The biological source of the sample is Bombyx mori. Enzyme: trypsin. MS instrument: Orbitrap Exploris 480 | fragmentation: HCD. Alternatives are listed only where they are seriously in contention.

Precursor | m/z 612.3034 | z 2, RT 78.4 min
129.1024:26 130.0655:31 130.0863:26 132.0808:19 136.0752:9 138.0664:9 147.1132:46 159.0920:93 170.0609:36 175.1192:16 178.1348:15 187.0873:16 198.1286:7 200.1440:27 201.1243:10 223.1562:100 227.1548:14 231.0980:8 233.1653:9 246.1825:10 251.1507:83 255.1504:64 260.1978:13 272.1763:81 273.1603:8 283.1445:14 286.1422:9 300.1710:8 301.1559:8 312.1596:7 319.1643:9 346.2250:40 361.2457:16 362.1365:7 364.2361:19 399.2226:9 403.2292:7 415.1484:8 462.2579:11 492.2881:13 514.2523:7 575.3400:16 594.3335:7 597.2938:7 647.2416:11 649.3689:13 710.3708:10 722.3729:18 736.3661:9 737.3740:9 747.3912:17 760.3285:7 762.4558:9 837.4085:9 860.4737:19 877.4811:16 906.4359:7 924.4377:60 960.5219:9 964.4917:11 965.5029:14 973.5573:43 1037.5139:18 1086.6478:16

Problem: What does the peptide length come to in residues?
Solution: 10 residues in total.

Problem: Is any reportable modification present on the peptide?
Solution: No, there is none to report.

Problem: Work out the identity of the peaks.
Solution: y1-H2O at 129.1024, y1-NH3 at 130.0863, y1 at 147.1132, imm W at 159.0920, y2 at 260.1978, a2 at 272.1763, b2 at 300.1710, y3 at 361.2457, int. TEM at 362.1365, y4 at 492.2881, y6 at 722.3729, y7 at 837.4085, y8-H2O at 906.4359, y8 at 924.4377, y9 at 1037.5139

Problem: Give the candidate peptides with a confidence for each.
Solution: WLSDTEMTLK
Estimated confidence: very strong
Likely co-fragmented peptide: HLLLGDLDTVK, charge 2, m/z 612.36; its peaks: y2 at 246.1825, b2 at 251.1507, b3 at 364.2361, y4 at 462.2579, y5 at 575.3400, b6 at 649.3689, y7 at 747.3912, b7 at 762.4558, y8 at 860.4737, b8 at 877.4811, y9 at 973.5573, y10 at 1086.6478